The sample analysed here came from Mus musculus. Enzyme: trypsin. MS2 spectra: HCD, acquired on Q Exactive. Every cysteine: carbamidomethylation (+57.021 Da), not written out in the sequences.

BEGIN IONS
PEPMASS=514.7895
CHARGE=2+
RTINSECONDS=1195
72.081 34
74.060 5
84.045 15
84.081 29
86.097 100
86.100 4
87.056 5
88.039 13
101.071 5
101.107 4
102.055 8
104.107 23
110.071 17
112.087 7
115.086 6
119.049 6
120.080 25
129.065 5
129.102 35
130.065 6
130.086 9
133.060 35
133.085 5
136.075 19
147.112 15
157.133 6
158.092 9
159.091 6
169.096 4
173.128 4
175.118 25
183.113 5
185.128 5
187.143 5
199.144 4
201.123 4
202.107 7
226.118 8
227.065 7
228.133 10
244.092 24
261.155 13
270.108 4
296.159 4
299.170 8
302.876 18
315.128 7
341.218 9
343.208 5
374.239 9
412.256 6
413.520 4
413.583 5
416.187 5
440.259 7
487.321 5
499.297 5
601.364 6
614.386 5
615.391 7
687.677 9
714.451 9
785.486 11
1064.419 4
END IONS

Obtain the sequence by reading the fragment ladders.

With a charge of 2+, the precursor at m/z 514.7895 amounts to 1027.564 Da as a neutral molecule.

We read the y series from the C-terminus, starting from water plus a proton (19.018):
y1 147.112: +128.094 = K
y2 261.155: +114.043 = N
y3 374.239: +113.084 = L/I
y4 487.321: +113.082 = L/I
y5 601.364: +114.043 = N
y6 714.451: +113.087 = L/I
y7 785.486: +71.035 = A
Gap from the last y ion to MH+: 243.09 = a mass that would fit D + Q, or E + N, or G + W

Beginning at a proton (1.007), read the b ions from the N-terminus:
b2 244.092: +243.085 = a mass that would fit D + Q, or E + N, or G + W
b3 315.128: +71.036 = A

The steps fix [gap 243.085]ALNLLNK, where a mass stands for residues that they leave open. L = Leu or Ile.

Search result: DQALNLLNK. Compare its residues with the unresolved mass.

Gap 243.085 -> DQ (243.086)
Calculated mass 1027.566 Da; observed 1027.564 Da.

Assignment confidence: near certain
Fragment matches:
  86.097 imm L/I
  129.102 y1-H2O
  84.081 imm K-NH3
  244.092 b2
  84.045 imm Q-NH3
  147.112 y1
  261.155 y2
  88.039 a1
  785.486 y7
  374.239 y3
  130.086 y1-NH3
  341.218 int. LNL
  714.451 y6
  299.170 int. ALN
  227.065 b2-NH3
  315.128 b3
  412.256 int. ALNL
  601.364 y5
  87.056 imm N
  101.071 imm Q
  487.321 y4
  101.107 imm K